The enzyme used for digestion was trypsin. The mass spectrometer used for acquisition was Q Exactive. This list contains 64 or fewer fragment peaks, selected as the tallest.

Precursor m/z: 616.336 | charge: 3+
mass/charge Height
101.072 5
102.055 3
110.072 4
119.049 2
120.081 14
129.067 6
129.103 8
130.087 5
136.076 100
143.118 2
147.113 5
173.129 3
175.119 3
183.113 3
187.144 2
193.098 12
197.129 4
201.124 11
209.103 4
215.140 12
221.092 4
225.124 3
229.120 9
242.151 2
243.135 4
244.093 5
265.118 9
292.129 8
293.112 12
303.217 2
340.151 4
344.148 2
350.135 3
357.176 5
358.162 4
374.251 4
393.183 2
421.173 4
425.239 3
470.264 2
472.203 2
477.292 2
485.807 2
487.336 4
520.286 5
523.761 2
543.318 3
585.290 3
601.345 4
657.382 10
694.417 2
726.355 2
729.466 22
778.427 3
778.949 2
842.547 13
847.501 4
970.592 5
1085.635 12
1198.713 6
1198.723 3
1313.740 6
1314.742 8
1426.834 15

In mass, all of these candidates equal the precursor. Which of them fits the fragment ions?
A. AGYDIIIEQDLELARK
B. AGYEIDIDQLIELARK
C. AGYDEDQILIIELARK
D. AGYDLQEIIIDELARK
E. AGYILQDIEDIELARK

The answer is B. Looking at matched b and y ions, we get 8 for A, 18 for B, 9 for C, 7 for D and 8 for E.

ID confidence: very strong, 99%
Identified fragments: a2 101.072; imm(E) 102.055; b2 129.067; y1-H2O 129.103; y1-NH3 130.087; imm(Y) 136.076; y1 147.113; int GY-CO 193.098; int ID-CO 201.124; int EI-CO 215.140; int GY 221.092; int EI-H2O 225.124; int ID 229.120; int QL 242.151; int EI 243.135; int DQ 244.093; int YE-CO 265.118; b3 292.129; int YE 293.112; y2 303.217; int EID-H2O 340.151; int DID 344.148; int GYE 350.135; int IDQ 357.176; int EID 358.162; y3 374.251; b4 421.173; int IDQL 470.264; int DIDQ 472.203; y8-NH3(2+) 477.292; y8(2+) 485.807; y4 487.336; y9(2+) 543.318; y11(2+) 657.382; y6 729.466; y13(2+) 778.427; y7 842.547; y8 970.592; y9 1085.635; y10 1198.713; y11 1313.740; y11 M+1 1314.742; y12 1426.834